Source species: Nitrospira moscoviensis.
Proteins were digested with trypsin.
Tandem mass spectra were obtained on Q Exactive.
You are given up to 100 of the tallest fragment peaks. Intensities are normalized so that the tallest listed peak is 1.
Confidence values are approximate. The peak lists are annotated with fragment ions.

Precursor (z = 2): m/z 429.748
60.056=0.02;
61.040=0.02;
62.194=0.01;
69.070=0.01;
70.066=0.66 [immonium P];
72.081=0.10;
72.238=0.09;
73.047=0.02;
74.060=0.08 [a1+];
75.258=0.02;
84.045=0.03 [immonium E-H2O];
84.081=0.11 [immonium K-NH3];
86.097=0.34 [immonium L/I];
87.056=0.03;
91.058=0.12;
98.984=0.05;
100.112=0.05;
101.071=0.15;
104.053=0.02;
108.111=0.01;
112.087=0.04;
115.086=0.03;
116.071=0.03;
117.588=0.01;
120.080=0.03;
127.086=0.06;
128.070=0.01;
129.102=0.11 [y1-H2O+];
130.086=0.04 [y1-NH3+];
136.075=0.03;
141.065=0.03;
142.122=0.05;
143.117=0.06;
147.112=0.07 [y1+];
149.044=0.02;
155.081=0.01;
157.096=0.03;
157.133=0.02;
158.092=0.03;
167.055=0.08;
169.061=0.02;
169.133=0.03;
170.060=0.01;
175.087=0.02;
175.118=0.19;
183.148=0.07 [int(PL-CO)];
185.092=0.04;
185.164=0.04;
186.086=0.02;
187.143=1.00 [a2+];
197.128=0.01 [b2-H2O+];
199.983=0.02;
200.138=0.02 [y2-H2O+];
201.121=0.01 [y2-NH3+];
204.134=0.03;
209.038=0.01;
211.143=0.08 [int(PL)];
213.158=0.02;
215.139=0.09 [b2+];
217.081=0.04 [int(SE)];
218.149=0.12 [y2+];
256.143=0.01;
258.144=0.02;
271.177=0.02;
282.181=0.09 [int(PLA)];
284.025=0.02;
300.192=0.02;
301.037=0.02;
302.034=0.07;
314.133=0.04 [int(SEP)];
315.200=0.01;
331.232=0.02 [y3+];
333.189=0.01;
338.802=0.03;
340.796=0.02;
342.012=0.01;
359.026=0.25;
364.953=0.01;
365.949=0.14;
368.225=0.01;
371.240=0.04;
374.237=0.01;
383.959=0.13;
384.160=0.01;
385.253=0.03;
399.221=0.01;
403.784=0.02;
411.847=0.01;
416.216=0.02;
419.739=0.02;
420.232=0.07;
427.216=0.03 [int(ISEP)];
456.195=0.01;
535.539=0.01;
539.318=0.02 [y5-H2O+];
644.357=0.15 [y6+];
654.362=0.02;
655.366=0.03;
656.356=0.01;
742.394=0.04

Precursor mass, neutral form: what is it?
The expression (m/z − 1.00728) × 2 evaluates to 857.481 Da.

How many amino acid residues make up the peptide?
Residue count: 8.

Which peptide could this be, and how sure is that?
TISEPLAK, very likely, 95%

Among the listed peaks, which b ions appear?
b2.

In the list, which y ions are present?
y1, y2, y3 and y6.

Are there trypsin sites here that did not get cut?
There are none.